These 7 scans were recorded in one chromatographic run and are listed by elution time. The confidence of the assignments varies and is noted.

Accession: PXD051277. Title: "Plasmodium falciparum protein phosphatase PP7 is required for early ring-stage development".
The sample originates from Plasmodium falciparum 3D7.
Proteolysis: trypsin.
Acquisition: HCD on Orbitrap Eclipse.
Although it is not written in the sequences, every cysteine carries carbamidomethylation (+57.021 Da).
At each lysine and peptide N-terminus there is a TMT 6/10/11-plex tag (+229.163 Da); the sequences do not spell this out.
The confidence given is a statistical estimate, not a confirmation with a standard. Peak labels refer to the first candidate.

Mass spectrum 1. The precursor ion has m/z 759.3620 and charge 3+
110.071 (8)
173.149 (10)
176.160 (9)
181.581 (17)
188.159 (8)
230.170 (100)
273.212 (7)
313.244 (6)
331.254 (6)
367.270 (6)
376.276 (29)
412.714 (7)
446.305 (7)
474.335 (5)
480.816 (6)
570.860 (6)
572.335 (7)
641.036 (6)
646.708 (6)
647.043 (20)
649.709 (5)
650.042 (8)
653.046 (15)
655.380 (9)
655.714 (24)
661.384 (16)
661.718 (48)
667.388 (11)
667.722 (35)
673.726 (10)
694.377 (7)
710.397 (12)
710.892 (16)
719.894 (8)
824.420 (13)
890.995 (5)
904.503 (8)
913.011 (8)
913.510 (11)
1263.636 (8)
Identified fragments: 376.276: y1 | 367.270: y2(2+) | 446.305: y4(2+) | 572.335: b3 | 480.816: y5-H3PO4(2+) | 273.212: a1 | 230.170: whole tag
Peptide call: ARDGGS(+79.97)S(+79.97)PTS(+79.97)SAKK
P(correct): 20%
Not ruled out: ARDGGSS(+79.97)PT(+79.97)S(+79.97)SAKK 10%; ARDGGS(+79.97)SPT(+79.97)S(+79.97)SAKK 5%

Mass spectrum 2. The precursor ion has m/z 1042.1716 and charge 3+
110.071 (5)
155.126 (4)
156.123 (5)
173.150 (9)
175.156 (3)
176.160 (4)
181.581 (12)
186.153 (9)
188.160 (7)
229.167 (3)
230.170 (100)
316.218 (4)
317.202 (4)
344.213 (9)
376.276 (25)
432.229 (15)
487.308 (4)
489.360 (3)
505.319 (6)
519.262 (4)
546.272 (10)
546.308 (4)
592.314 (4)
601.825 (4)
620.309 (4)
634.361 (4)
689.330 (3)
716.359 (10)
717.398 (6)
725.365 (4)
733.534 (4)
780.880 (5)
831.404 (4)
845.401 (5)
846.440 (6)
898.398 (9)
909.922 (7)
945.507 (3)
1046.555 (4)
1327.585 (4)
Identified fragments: 376.276: y1 | 733.534: y2 | 317.202: b1 | 432.229: b2 | 519.262: b3 | 620.309: b4 | 898.398: b6 | 1327.585: b10 | 592.314: a4 | 230.170: whole tag
Peptide call: SDSTYDNSLDKES(+79.97)S(+79.97)NEKK with an M+1 precursor
P(correct): 80%

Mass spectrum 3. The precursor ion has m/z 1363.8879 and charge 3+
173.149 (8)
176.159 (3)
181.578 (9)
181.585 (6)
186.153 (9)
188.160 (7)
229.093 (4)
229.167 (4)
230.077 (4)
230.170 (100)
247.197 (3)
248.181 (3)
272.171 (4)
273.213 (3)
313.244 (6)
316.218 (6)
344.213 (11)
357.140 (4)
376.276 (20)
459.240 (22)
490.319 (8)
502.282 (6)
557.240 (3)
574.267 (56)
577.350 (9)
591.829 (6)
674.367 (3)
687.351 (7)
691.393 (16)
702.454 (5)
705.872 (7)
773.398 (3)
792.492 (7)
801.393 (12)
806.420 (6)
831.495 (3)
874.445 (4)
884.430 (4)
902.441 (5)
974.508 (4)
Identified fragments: 376.276: y1 | 490.319: y2 | 577.350: y3 | 691.393: y4 | 806.420: y5 | 344.213: b1 | 459.240: b2 | 574.267: b3 | 687.351: b4 | 801.393: b5 | 902.441: b6 | 674.367: y4-NH3 | 974.508: y7-H3PO4 | 557.240: b3-NH3 | 884.430: b6-H2O | 316.218: a1 | 773.398: a5 | 874.445: a6 | 229.093: int. NN | 230.077: int. DN | 230.170: whole tag
Peptide call: NDDINTYS(+79.97)SCKDDM(+15.99)NNSDDEES(+79.97)VDNSNK with an M+1 precursor
P(correct): 25%
Not ruled out: NDDINTYSSCKDDM(+15.99)NNS(+79.97)DDEES(+79.97)VDNSNK with an M+1 precursor 15%; NDDINTYSS(+79.97)CKDDM(+15.99)NNSDDEES(+79.97)VDNSNK with an M+1 precursor 15%; NDDINTY(+79.97)SSCKDDM(+15.99)NNSDDEES(+79.97)VDNSNK with an M+1 precursor 5%

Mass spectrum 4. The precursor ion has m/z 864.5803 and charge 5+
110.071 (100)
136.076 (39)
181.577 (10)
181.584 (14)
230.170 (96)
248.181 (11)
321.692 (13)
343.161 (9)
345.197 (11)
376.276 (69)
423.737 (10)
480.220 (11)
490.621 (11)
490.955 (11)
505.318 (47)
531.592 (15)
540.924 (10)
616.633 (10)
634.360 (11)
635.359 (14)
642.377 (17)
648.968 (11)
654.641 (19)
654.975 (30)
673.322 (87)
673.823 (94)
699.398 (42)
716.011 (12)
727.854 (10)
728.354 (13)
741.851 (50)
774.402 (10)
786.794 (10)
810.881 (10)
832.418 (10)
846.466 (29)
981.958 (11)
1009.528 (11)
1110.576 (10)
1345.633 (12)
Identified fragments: 376.276: y1 | 505.318: y2 | 642.377: y3 | 321.692: y3(2+) | 699.398: y4 | 846.466: y5 | 423.737: y5(2+) | 1009.528: y6 | 1110.576: y7 | 345.197: b1 | 1345.633: b9 | 673.322: b9(2+) | 741.851: b10(2+) | 616.633: b13(3+) | 981.958: b14(2+) | 654.975: b14(3+) | 343.161: int. DNI | 110.071: Imm-H | 136.076: Imm-Y | 230.170: whole tag | 673.823: b9(2+) iso1
Peptide call: DNIRDNICDHHLN(+0.98)DIS(+79.97)YNDEDSQDTYFGHEK
P(correct): 35%
Not ruled out: DNIRDNICDHHLNDIS(+79.97)YNDEDSQDTYFGHEK with an M+1 precursor 20%; DNIRDNICDHHLNDISYNDEDS(+79.97)QDTYFGHEK with an M+1 precursor 15%; DNIRDNICDHHLNDIS(+79.97)YN(+0.98)DEDSQDTYFGHEK 10%
Species: Plasmodium falciparum

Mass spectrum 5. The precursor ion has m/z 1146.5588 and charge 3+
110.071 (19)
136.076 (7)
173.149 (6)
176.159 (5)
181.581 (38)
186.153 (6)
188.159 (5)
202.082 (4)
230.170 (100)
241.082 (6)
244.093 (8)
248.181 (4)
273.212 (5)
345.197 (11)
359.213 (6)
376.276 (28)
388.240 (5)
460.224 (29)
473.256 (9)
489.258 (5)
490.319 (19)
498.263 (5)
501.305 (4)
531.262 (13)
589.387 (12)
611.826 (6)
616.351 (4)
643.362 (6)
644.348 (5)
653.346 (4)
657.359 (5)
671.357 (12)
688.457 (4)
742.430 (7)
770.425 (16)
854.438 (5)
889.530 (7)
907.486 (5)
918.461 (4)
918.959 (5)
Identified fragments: 376.276: y1 | 490.319: y2 | 589.387: y3 | 688.457: y4 | 889.530: y6 | 345.197: b1 | 460.224: b2 | 531.262: b3 | 644.348: b4 | 501.305: b5(2+) | 657.359: b8-H3PO4(2+) | 918.461: b12-H3PO4(2+) | 616.351: a4 | 136.076: Imm-Y | 230.170: whole tag | 918.959: b12-H3PO4(2+) iso1
Peptide call: DDAIKS(+79.97)NETYEEENEEISNVVNK with an M+1 precursor
P(correct): 85%
Not ruled out: DDAIKSNET(+79.97)YEEENEEISNVVNK with an M+1 precursor 10%
Matched intensity: 57%; Bond coverage: 10 of 22; Species: Plasmodium falciparum

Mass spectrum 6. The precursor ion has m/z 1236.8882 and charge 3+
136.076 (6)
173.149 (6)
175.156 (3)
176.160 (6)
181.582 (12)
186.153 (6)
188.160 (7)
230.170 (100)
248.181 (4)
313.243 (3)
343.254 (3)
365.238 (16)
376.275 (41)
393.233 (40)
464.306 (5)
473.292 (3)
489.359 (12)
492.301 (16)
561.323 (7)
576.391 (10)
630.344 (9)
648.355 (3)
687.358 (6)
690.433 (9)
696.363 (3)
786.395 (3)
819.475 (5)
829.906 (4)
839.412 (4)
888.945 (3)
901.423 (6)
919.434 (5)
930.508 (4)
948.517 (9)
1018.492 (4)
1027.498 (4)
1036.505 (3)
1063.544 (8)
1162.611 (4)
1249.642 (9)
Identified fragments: 376.275: y1 | 489.359: y2 | 576.391: y3 | 690.433: y4 | 819.475: y5 | 948.517: y6 | 1063.544: y7 | 1162.611: y8 | 1249.642: y9 | 393.233: b1 | 492.301: b2 | 930.508: y6-H2O | 561.323: b3-H3PO4 | 648.355: b4-H3PO4 | 365.238: a1 | 464.306: a2 | 473.292: int. DK | 136.076: Imm-Y | 230.170: whole tag
Peptide call: YVS(+79.97)SSS(+79.97)DKDESS(+79.97)VYNISVDEENSLK
P(correct): 10%
Not ruled out: YVS(+79.97)SS(+79.97)SDKDESS(+79.97)VYNISVDEENSLK 10%; YVS(+79.97)SSS(+79.97)DKDES(+79.97)SVYNISVDEENSLK 10%; YVS(+79.97)SS(+79.97)S(+79.97)DKDESSVYNISVDEENSLK 10%

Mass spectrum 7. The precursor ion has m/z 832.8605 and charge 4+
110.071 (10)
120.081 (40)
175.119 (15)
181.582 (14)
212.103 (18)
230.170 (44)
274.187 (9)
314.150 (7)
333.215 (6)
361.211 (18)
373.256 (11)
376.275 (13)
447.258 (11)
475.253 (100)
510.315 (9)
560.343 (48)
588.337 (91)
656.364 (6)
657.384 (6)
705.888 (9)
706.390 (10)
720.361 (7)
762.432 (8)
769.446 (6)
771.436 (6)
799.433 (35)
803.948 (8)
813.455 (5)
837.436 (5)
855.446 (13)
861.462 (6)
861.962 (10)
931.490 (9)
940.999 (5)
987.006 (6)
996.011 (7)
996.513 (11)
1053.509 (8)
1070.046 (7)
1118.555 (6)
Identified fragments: 175.119: y1 | 274.187: y2 | 373.256: y3 | 510.315: y4 | 657.384: y5 | 361.211: b1 | 475.253: b2 | 588.337: b3 | 799.433: b5 | 855.446: y7-H3PO4 | 333.215: a1 | 447.258: a2 | 560.343: a3 | 771.436: a5 | 212.103: int. PN | 110.071: Imm-H | 120.081: Imm-F | 230.170: whole tag
Peptide call: MNIPNFES(+79.97)ADT(+79.97)LKT(+79.97)DES(+79.97)FHVVR
P(correct): 80%